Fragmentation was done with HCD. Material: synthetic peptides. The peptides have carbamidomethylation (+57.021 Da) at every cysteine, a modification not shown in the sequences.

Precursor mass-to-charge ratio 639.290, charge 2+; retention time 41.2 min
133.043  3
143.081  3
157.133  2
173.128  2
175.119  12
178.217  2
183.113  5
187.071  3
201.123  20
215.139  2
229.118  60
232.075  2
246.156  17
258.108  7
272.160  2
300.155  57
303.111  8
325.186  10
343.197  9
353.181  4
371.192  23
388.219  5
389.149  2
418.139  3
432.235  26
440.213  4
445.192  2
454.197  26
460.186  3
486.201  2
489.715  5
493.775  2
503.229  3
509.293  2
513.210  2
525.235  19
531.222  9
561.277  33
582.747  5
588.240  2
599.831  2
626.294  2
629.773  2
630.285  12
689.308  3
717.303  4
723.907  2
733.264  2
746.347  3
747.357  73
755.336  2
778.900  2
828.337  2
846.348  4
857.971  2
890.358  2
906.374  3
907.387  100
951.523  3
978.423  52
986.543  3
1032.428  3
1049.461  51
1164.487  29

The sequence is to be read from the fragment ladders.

The precursor at m/z 639.290 with charge 2+ has a neutral mass of 1276.565 Da.

y ions: C-terminus first, starting mass water plus a proton (19.018):
y1 175.119: +156.101 = R
y2 246.156: +71.037 = A
y3 432.235: +186.079 = W
y4 561.277: +129.042 = E
y5 747.357: +186.080 = W
y6 907.387: +160.030 = C(+57.02)
y7 978.423: +71.036 = A
y8 1049.461: +71.038 = A
y9 1164.487: +115.026 = D
How far from the last y ion to MH+? 113.09 = L/I

b series, N-terminal residue first, counted from a proton (1.007):
b2 229.118: +228.111 = a gap, perhaps D + L/I, or E + V, or M + P
b3 300.155: +71.037 = A
b4 371.192: +71.037 = A
b5 531.222: +160.030 = C(+57.02)
b6 717.303: +186.081 = W
b7 846.348: +129.045 = E
b8 1032.428: +186.080 = W
Beyond the last b ion, up to the whole peptide (MH+, less water): 227.13 = a gap, perhaps A + R, or L/I + N, or Q + V

Record: peptide LDAACWEWAR, matched; mass 1276.566 Da, calculated. These steps cannot tell L from I.

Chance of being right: 99%
Peak assignments:
y1 +R	175.119
y2 +A	246.156
y3 +W	432.235
y4 +E	561.277
y5 +W	747.357
y6 +C	907.387
y6 2+	454.197
y7 +A	978.423
y7 2+	489.715
y8 +A	1049.461
y8 2+	525.235
y9 +D	1164.487
y9 2+	582.747
b2 +LD	229.118
b3 +A	300.155
b4 +A	371.192
b5 +C	531.222
b6 +W	717.303
b7 +E	846.348
b8 +W	1032.428
y6-NH3	890.358
y6-H2O 2+	445.192
b4-H2O	353.181
b5-H2O	513.210
b7-H2O	828.337
a2	201.123
a3	272.160
a4	343.197
a5	503.229
a6	689.308
p-H2O 2+	630.285
AA internal	143.081
DA internal	187.071
AC internal	232.075
DAA internal	258.108
AAC internal	303.111
DAAC internal	418.139
C(cam) immonium	133.043